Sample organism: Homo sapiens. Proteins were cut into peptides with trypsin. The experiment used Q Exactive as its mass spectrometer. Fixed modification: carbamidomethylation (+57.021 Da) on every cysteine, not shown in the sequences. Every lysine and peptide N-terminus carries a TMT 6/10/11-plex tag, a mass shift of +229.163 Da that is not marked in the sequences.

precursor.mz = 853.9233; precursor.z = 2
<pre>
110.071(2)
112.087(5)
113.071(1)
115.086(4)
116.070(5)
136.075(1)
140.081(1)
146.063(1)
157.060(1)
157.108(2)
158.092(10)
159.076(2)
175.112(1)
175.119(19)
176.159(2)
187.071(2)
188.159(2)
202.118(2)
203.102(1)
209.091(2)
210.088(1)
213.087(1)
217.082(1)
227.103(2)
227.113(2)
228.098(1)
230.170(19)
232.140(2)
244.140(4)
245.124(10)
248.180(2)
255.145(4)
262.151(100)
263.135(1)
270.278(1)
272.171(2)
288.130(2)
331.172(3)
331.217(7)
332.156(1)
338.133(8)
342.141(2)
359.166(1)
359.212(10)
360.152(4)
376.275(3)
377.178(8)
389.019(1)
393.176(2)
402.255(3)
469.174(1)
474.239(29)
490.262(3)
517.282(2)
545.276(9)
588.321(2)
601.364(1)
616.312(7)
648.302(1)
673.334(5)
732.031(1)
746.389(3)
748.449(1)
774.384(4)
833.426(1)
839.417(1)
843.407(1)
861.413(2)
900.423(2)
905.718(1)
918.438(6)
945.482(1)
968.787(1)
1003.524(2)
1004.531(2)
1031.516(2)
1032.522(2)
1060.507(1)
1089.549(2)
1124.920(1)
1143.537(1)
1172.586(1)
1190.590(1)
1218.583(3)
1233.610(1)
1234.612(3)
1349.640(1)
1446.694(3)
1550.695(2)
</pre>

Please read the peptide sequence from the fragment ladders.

With a charge of 2+, the precursor at m/z 853.9233 amounts to 1705.832 Da as a neutral molecule.

The y-ion series, read from the C-terminus, with a start of 19.018 (water plus a proton):
y1 175.119: +156.101 = R
y2 262.151: +87.032 = S
y3 377.178: +115.027 = possibly D
y4 490.262: +113.084 = L/I
y ion 1233.610: +743.348 = a stretch of undetermined residues
MH+ - last y ion: 473.23 = a gap that could be D + E, after taking off the terminal +229.16

b series, N-terminal residue first, counted from a proton (1.007):
b1 359.212: +358.205 = E with the terminal +229.16
b2 474.239: +115.027 = D
b3 545.276: +71.037 = A
b4 616.312: +71.036 = A
b5 673.334: +57.022 = G
b6 774.384: +101.050 = T
b7 861.413: +87.029 = S
b8 918.438: +57.025 = G
b9 1031.516: +113.078 = L/I

Given the precursor mass, the b ion at 1031.516 and the y ion at 490.262 break bonds that are 186.07 apart: a gap that could be W, or A + D, or E + G

Combined: EDAAGTSGL(186.07 Da)L(115.027 Da)SR. These steps give only the mass of each gap. Any L could be I.

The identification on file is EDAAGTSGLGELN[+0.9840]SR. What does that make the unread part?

GE weighs 186.064, for the gap of 186.07.
N[+0.9840] weighs 115.027, for the gap of 115.027.
Whole peptide: calculated 1705.832 Da, measured 1705.832.

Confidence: almost certain
Matched peaks:
ion	m/z
y2	262.151
b2	474.239
y1	175.119
cleaved tag	230.170
y2-NH3	245.124
y1-NH3	158.092
b1	359.212
b3	545.276
y3	377.178
b4	616.312
a1	331.217
b8	918.438
R-NH3 immonium	112.087
b5	673.334
b6	774.384
y2-H2O	244.140
y3-NH3	360.152
y4	490.262
a6	746.389
b7	861.413
int DA	187.071
a4	588.321
a3	517.282
int GT	159.076
a9 13C	1004.531
b8-H2O	900.423
y1-H2O	157.108
b9	1031.516
a9	1003.524
b7-H2O	843.407
y3-H2O	359.166
y13	1233.610